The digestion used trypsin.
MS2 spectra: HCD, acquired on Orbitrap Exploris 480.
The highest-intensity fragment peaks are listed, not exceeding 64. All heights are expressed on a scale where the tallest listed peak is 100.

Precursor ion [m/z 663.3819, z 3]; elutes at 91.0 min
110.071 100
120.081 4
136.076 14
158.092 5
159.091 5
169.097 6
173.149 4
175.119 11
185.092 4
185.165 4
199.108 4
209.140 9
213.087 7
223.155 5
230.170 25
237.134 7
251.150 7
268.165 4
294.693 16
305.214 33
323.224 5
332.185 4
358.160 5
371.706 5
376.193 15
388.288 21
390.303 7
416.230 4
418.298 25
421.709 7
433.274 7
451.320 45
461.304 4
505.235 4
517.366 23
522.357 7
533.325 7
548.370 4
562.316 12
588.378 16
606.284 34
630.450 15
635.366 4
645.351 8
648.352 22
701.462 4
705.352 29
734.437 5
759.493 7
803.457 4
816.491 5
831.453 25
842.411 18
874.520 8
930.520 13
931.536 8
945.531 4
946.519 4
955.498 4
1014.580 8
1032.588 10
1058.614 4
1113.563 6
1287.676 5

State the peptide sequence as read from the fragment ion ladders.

At charge 3+, a precursor m/z of 663.3819 gives a neutral mass of 1987.124 Da.

Series: y; read from: C-terminus; start: water plus a proton (19.018):
y1 451.320: +432.302 = K(+304.21)
y2 588.378: +137.058 = H
y3 701.462: +113.084 = L/I
y4 816.491: +115.029 = D
y5 945.531: +129.040 = E
y6 1058.614: +113.083 = L/I
Gap from the last y ion to MH+: 929.52 = a gap, left open

Series: b; read from: N-terminus; start: a proton (1.007):
b1 433.274: +432.267 = Q with the terminal +304.21
b2 562.316: +129.042 = E
b? 831.453: +269.137 = a gap, left open
b? 930.520: +99.067 = V
b? 1287.676: +357.156 = a gap, left open
Remaining mass between the last b ion and MH+ - H2O: 682.44 = a gap, left open

Result: (tmtpro)-QE(269.137 Da)VLEDLHK(tmtpro), incomplete where a mass is shown. L = Leu or Ile.

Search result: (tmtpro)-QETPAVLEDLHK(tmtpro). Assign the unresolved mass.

- TPA: calculated 269.138, observed 269.137
Calculated mass 1987.124 Da; observed 1987.124 Da.

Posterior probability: 99%
Fragment ions:
110.071: Imm-H
451.320: y1
305.214: tag ion
831.453: b5
294.693: y2 2+
588.378: y2
930.520: b6
562.316: b2
645.351: b3-H2O
433.274: b1
816.491: y4
358.160: internal LED
1287.676: b9
268.165: internal PAV
803.457: a5
701.462: y3
635.366: a3
945.531: y5
1058.614: y6